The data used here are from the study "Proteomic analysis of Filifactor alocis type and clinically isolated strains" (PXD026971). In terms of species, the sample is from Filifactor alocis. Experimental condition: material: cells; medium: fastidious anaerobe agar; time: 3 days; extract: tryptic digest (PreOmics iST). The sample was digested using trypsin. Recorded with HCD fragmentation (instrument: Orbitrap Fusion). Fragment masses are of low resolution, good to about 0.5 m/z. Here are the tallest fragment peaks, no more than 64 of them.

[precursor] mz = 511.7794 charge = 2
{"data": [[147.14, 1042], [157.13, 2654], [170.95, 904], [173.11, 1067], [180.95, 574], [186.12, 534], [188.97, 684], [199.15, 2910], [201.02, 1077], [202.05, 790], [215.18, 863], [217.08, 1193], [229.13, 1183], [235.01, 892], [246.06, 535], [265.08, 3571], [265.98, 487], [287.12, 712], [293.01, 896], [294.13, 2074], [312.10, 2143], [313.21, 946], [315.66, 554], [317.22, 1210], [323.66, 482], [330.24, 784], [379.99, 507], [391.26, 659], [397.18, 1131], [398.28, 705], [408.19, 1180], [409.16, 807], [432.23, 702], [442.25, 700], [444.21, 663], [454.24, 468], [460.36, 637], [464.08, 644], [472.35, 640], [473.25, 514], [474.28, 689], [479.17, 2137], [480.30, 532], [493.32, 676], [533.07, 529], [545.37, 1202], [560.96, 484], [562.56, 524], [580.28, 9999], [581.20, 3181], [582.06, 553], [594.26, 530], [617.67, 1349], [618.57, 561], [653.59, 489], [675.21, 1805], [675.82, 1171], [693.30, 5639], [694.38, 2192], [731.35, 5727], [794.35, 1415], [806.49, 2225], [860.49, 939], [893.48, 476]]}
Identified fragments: 147.14 = y1 | 294.13 = y2 | 408.19 = y3 | 479.17 = y4 | 580.28 = y5 | 693.30 = y6 | 806.49 = y7 | 893.48 = y8 | 217.08 = b2 | 330.24 = b3 | 391.26 = y3-NH3 | 199.15 = b2-H2O | 312.10 = b3-H2O | 188.97 = a2 | 480.30 = y4 13C | 581.20 = y5 13C | 694.38 = y6 13C
Shortlist:
  ESLITANFK (prob. 99%)
Mods: none
Monoisotopic mass: 1021.5444 Da
Error: -0.2 ppm
Bond coverage: 8 of 8
Source protein: Peptidase, M20/M25/M40 family (HMPREF0389_01356, D6GTB8)
Residues: 388-396
Order not shown by the fragments: none